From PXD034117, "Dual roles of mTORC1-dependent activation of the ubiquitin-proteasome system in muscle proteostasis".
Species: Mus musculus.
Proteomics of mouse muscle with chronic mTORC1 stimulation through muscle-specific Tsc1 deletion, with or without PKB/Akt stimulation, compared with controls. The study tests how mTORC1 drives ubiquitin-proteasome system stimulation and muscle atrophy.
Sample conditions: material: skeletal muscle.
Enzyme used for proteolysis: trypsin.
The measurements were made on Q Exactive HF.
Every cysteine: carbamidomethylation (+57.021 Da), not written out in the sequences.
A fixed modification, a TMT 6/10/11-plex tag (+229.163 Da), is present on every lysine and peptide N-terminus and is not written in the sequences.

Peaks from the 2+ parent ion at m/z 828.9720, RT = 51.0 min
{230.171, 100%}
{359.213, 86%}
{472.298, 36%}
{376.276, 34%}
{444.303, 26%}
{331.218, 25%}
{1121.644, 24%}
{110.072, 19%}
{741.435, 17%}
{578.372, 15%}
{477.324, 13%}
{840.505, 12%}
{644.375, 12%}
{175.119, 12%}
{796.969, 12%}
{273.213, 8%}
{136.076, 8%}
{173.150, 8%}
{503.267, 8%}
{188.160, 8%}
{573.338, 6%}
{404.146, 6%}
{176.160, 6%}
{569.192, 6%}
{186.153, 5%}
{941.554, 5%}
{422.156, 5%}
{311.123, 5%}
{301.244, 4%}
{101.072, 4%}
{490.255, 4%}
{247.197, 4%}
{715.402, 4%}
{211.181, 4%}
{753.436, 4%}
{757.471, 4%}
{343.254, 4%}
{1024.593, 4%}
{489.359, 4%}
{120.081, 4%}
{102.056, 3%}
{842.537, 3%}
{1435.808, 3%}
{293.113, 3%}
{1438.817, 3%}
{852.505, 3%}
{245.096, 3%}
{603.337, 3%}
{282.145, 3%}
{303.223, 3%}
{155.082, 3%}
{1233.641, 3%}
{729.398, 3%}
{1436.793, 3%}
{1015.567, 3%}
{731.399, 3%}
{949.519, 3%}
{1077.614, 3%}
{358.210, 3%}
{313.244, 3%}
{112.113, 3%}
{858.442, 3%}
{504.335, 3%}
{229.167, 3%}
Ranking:
1. EIPM[Oxidation]TVYTTK 99%
Mods: oxidation on M4; Formula: C69[13C]8H127N13[15N]2O22S; Monoisotopic mass: 1655.9210 Da; Bonds covered: 8 of 9; Source protein: Periostin (Postn, Q62009); Taxon: Mus musculus
Peak identities: 102.056 = immonium E | 136.076 = immonium Y | 230.171 = intact tag | 245.096 = PM[Oxidation] internal | 331.218 = a1 | 359.213 = b1 | 376.276 = y1 | 444.303 = a2 | 472.298 = b2 | 477.324 = y2 | 578.372 = y3 | 741.435 = y4 | 753.436 = b5-CH4SO | 796.969 = parent-CH4SO++ | 840.505 = y5 | 852.505 = b6-CH4SO | 941.554 = y6 | 1015.567 = b7-CH4SO | 1024.593 = y7-CH4SO | 1121.644 = y8-CH4SO